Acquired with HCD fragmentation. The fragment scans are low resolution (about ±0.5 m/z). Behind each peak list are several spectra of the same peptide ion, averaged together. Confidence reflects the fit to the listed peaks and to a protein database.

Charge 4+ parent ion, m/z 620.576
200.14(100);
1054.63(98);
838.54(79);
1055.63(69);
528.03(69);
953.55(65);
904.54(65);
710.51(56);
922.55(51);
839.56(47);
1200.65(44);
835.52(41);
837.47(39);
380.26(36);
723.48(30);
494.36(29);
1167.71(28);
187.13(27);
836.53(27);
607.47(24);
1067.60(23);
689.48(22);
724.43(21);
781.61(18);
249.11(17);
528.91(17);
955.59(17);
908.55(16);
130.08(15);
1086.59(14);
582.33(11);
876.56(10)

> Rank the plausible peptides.
NLEHLDLSYNIITDGAIEHIAK, 99%

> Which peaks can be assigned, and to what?
  710.51 y6
  781.61 y7
  838.54 y8
  953.55 y9
  1054.63 y10
  528.03 y10(2+)
  1167.71 y11
  494.36 b4
  607.47 b5
  835.52 b7
  922.55 b8
  130.08 y1-NH3
  904.54 b8-H2O
  1067.60 b9-H2O
  876.56 b16-H2O(2+)
  200.14 a2 or y2-H2O
  836.53 b7 M+1
  839.56 y8 M+1
  1055.63 y10 M+1

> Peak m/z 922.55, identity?
It is b8 at m/z 922.55: the first 8 residues (NLEHLDLS), charge 1+.

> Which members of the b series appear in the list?
b4, b5, b7 and b8.

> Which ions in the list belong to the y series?
y6, y7, y8, y9, y10 and y11.